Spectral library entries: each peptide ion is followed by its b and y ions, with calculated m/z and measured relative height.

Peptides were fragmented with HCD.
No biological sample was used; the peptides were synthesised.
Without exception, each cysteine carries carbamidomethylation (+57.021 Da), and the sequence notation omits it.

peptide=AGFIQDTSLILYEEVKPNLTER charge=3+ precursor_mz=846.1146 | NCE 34
• 1603.869:16 y13+
• 1490.785:58 y12+
• 1377.701:57 y11+
• 1214.638:43 y10+
• 1085.595:29 y9+
• 1074.563:14 y18++
• 1066.567:21 b19++
• 1010.534:8 y17++
• 956.552:23 y8+
• 953.020:9 y16++
• 953.004:9 b17++
• 902.496:7 y15++
• 858.980:3 y14++
• 857.484:38 y7+
• 802.438:9 y13++
• 745.896:13 y12++
• 729.389:100 y6+
• 689.354:4 y11++
• 632.336:6 y5+
• 607.822:3 y10++
• 518.293:3 y4+
• 405.209:8 y3+
• 389.218:10 b4+
• 304.162:4 y2+
• 276.134:82 b3+
• 175.119:39 y1+
• 129.066:4 b2+

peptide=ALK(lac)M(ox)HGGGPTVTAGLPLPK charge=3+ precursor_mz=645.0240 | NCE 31
• 1137.572:3 b11+
• 1038.504:3 b10+
• 996.609:6 y10+
• 895.561:13 y9+
• 893.980:3 b18++
• 840.403:15 b8+
• 796.493:42 y8+
• 783.382:19 b7+
• 774.914:11 y16++
• 695.445:51 y7+
• 669.339:1 b5+
• 655.332:2 b13++
• 624.408:30 y6+
• 569.290:9 b11++
• 567.386:5 y5+
• 547.334:11 y11++
• 519.755:25 b10++
• 469.232:6 b9++
• 454.302:32 y4+
• 420.705:1 b8++
• 398.750:4 y8++
• 385.245:13 b3+
• 244.166:69 y2+
• 185.128:13 b2+
• 147.113:100 y1+

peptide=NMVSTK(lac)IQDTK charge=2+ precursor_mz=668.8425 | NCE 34
• 1091.594:56 y9+
• 1089.525:15 b9+
• 992.526:100 y8+
• 905.494:14 y7+
• 804.446:19 y6+
• 604.330:34 y5+
• 491.246:31 y4+
• 363.187:15 y3+
• 345.159:31 b3+
• 248.160:25 y2+
• 246.091:61 b2+
• 147.113:16 y1+

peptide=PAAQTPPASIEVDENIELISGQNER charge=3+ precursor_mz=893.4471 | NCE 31
• 1277.637:4 b13+
• 1272.654:14 y11+
• 1162.610:7 b12+
• 1158.611:34 y10+
• 1063.542:26 b11+
• 1045.527:14 y9+
• 934.499:38 b10+
• 929.463:5 y16++
• 872.921:4 y15++
• 803.401:70 y7+
• 734.383:17 b8+
• 701.352:13 y12++
• 690.317:100 y6+
• 663.346:28 b7+
• 603.284:76 y5+
• 579.809:4 y10++
• 566.293:9 b6+
• 546.263:37 y4+
• 469.241:61 b5+
• 458.746:15 y8++
• 418.204:26 y3+
• 402.204:28 y7++
• 368.193:25 b4+
• 304.162:6 y2+
• 240.134:29 b3+
• 175.119:72 y1+
• 169.097:8 b2+

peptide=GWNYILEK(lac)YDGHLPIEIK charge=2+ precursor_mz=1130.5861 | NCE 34
• 1661.796:10 b13+
• 1626.874:22 y13+
• 1513.790:15 y12+
• 1384.747:13 y11+
• 1184.631:16 y10+
• 1021.568:13 y9+
• 906.541:23 y8+
• 876.425:3 b7+
• 849.519:6 y7+
• 712.460:23 y6+
• 634.298:8 b5+
• 599.376:100 y5+
• 521.214:43 b4+
• 502.324:4 y4+
• 389.239:18 y3+
• 358.151:90 b3+
• 260.197:23 y2+
• 244.108:70 b2+
• 147.113:23 y1+

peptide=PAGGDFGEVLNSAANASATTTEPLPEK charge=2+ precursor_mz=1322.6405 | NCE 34
• 1814.913:8 y18+
• 1701.829:11 y17+
• 1587.786:6 y16+
• 1500.754:7 y15+
• 1429.717:12 y14+
• 1358.680:7 y13+
• 1244.637:6 y12+
• 1173.600:14 y11+
• 1144.527:4 b12+
• 1086.568:8 y10+
• 1057.495:7 b11+
• 1015.531:7 y9+
• 943.452:10 b10+
• 914.483:12 y8+
• 830.368:22 b9+
• 813.435:7 y7+
• 731.299:34 b8+
• 712.388:7 y6+
• 602.257:5 b7+
• 583.345:56 y5+
• 545.235:6 b6+
• 486.292:3 y4+
• 398.167:40 b5+
• 373.208:100 y3+
• 283.140:3 b4+
• 276.155:6 y2+
• 226.119:6 b3+
• 169.097:8 b2+
• 147.113:8 y1+

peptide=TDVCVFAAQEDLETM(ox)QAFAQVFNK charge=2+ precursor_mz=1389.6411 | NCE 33
• 853.457:62 y7+
• 706.388:61 y6+
• 635.351:59 y5+
• 408.224:100 y3+
• 316.150:65 b3+
• 261.156:59 y2+
• 217.082:59 b2+
• 147.113:36 y1+

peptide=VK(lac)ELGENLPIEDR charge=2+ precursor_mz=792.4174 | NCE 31
• 1484.759:1 y12+
• 1294.689:1 b11+
• 1284.643:72 y11+
• 1155.600:62 y10+
• 1042.516:100 y9+
• 985.495:13 y8+
• 955.509:4 b8+
• 856.452:31 y7+
• 842.425:17 b7+
• 742.883:2 y12++
• 742.409:21 y6+
• 728.383:6 b6+
• 629.325:96 y5+
• 599.340:2 b5+
• 583.327:7 b10++
• 542.318:8 b4+
• 532.273:3 y4+
• 478.258:3 b8++
• 429.234:81 b3+
• 419.188:12 y3+
• 300.192:93 b2+
• 290.146:27 y2+
• 175.119:42 y1+

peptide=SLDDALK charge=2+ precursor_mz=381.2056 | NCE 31
• 674.372:12 y6+
• 615.298:2 b6+
• 561.288:100 y5+
• 446.261:11 y4+
• 431.177:1 b4+
• 337.690:5 y6++
• 331.234:15 y3+
• 316.150:3 b3+
• 260.197:11 y2+
• 201.123:20 b2+
• 147.113:55 y1+

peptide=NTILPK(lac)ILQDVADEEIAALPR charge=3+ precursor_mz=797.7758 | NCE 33
• 1652.885:7 y15+
• 1539.801:17 y14+
• 1426.717:16 y13+
• 1378.794:3 b12+
• 1307.757:4 b11+
• 1298.659:39 y12+
• 1208.688:6 b10+
• 1183.632:23 y11+
• 1093.662:3 b9+
• 1084.563:100 y10+
• 1013.526:68 y9+
• 975.531:10 y17++
• 965.603:7 b8+
• 898.499:35 y8+
• 852.519:22 b7+
• 769.457:37 y7+
• 739.435:16 b6+
• 640.414:56 y6+
• 539.319:2 b5+
• 527.330:91 y5+
• 456.293:65 y4+
• 442.266:35 b4+
• 385.256:46 y3+
• 370.221:2 b6++
• 329.182:84 b3+
• 272.172:67 y2+
• 216.098:44 b2+
• 175.119:21 y1+